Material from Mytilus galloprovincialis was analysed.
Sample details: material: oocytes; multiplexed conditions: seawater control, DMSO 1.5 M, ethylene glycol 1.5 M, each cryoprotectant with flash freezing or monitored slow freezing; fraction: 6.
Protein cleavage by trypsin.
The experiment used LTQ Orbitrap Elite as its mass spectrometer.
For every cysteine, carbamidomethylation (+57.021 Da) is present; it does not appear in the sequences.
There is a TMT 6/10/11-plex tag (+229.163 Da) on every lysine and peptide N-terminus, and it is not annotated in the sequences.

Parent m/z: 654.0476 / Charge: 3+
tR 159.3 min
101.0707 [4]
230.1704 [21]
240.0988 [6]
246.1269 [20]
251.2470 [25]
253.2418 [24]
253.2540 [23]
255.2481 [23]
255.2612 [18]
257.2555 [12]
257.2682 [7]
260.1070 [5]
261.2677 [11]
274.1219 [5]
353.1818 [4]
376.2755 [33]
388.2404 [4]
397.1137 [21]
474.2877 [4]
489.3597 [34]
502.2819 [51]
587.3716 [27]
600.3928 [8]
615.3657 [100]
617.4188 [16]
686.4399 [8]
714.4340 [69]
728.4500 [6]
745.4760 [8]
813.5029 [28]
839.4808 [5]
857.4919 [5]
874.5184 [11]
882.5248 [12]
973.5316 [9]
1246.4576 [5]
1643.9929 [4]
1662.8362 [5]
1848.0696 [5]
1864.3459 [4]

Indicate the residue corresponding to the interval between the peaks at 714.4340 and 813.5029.
Here the gap is 99.0689, a match for valine (V) with its residue mass of 99.0684.

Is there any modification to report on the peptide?
The answer is no.

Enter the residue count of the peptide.
It contains 13 residues.

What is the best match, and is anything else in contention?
{"ASNLVVCIEQQLK": 0.99}

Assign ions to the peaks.
| m/z | ion |
|---|---|
| 101.0707 | imm. Q |
| 230.1704 | cleaved tag |
| 246.1269 | int. CI-CO |
| 260.1070 | int. VC |
| 274.1219 | int. CI |
| 376.2755 | y1 |
| 388.2404 | b2 |
| 474.2877 | a3 |
| 489.3597 | y2 |
| 502.2819 | b3 |
| 587.3716 | a4 |
| 600.3928 | y3-NH3 |
| 615.3657 | b4 |
| 617.4188 | y3 |
| 686.4399 | a5 |
| 714.4340 | b5 |
| 728.4500 | y4-NH3 |
| 745.4760 | y4 |
| 813.5029 | b6 |
| 857.4919 | y5-NH3 |
| 874.5184 | y5 |
| 973.5316 | b7 |

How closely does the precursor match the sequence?
The mass error is -1.0 ppm, as the calculated m/z is 654.0482.

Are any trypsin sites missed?
No missed cleavages.

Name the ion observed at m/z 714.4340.
m/z 714.4340 = b5; the first 5 residues (ASNLV), charge 1+.